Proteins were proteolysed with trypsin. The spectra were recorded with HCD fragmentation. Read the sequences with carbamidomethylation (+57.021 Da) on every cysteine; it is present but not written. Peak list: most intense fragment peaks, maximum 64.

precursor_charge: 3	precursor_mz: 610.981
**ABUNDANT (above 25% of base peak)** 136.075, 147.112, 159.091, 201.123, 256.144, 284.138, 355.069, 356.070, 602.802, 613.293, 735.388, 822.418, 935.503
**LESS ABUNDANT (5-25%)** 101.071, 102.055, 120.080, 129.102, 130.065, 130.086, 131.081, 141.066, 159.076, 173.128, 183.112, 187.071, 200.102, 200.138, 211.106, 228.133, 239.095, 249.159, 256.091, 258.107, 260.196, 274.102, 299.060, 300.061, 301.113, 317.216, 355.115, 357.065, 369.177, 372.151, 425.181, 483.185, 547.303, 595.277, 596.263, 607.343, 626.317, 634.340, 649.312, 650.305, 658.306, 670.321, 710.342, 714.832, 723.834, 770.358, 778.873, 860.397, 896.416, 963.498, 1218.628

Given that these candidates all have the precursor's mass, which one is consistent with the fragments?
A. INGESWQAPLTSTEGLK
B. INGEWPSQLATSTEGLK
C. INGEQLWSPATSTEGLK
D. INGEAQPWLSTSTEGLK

D.

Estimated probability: 0.99
Peak annotations: 147.112 -> y1 +K, 260.196 -> y2 +L, 317.216 -> y3 +G, 547.303 -> y5 +TE, 634.340 -> y6 +S, 735.388 -> y7 +T, 822.418 -> y8 +S, 935.503 -> y9 +L, 1218.628 -> y11 +PW, 228.133 -> b2 +IN, 613.293 -> b6, 710.342 -> b7 +P, 896.416 -> b8 +W, 129.102 -> y1-H2O, 130.086 -> y1-NH3, 211.106 -> b2-NH3, 595.277 -> b6-H2O, 596.263 -> b6-NH3, 200.138 -> a2, 258.107 -> int(GEA), 301.113 -> int(NGE), 372.151 -> int(NGEA), 101.071 -> Imm-Q, 102.055 -> Imm-E, 159.091 -> Imm-W